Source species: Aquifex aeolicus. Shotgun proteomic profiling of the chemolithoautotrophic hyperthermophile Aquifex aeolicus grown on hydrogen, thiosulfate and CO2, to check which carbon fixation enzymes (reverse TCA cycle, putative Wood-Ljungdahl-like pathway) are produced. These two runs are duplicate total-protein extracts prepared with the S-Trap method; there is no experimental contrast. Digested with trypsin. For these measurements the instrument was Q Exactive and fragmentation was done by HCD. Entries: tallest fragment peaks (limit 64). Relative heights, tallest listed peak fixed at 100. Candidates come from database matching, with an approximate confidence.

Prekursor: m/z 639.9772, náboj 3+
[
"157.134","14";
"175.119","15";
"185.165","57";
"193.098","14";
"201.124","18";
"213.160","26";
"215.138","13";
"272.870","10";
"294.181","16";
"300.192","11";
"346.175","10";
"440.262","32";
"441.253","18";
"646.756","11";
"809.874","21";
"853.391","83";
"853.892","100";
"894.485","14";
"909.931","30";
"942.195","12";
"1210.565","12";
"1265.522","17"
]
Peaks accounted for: y2 +FK at 294.181, y3 +F at 441.253, y12^2 at 809.874, y13^2 +S at 853.391, y14^2 +L at 909.931, b2 +VL at 213.160, b3 +S at 300.192, a2 at 185.165, LS internal at 201.124, y13^2 M+1 at 853.892
Peptide call: VLSYEREEVNEEFFK (0.90)
Calculated monoisotopic mass: 1916.9156 Da
Species: Aquifex aeolicus
Stretches of unproven order: Y4-E12, F14-K15